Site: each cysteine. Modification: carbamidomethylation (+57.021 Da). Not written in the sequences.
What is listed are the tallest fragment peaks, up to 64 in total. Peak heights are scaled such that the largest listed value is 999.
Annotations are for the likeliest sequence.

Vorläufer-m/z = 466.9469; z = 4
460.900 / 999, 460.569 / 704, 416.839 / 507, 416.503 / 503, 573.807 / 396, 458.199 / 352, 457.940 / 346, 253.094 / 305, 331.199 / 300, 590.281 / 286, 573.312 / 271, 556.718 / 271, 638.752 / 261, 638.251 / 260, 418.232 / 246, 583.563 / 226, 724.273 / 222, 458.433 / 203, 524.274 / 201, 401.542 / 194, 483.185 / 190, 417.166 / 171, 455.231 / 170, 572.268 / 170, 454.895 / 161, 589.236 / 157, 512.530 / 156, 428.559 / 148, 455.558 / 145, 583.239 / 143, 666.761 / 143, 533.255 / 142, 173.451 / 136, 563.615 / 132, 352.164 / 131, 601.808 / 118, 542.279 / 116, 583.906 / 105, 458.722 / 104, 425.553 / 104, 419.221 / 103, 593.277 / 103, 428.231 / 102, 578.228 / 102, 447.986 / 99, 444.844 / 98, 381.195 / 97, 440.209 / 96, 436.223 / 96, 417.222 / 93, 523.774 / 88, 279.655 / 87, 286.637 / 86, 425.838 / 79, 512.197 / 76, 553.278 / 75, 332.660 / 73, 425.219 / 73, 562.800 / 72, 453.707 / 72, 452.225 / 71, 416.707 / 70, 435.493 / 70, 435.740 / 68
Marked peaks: {"331.20": "y3", "418.23": "y4", "533.26": "y5", "590.28": "y6", "589.24": "y16+++", "425.22": "b4", "556.72": "b10++", "638.25": "b11++", "425.84": "b11+++", "666.76": "b12++", "444.84": "b12+++", "724.27": "b13++", "483.19": "b13+++", "512.20": "b14+++", "572.27": "y6-H2O", "286.64": "y6-H2O++", "638.75": "b11++ iso1"}
ID: VSHTSDMHCGYGDSPSK
Chance of being right: 0.85
Molecular formula: C75H113N23O29S2
Share of listed intensity explained: 26%
Bond coverage: 7 of 16
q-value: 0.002
Precursor neutral mass: 1863.758 Da
Cleavage: one end was not made by the enzyme

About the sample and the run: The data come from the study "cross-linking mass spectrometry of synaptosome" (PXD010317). The sample material stems from Mus musculus. Recorded for this sample: run type: fraction series; strain: C57BL/6; material: cerebellum; extract: synaptosome fraction; treatment: DSSO cross-linking; fraction: SCX fraction 19. Proteins were subjected to digestion with trypsin. Spectra were acquired by CID fragmentation; the instrument was LTQ Orbitrap Elite.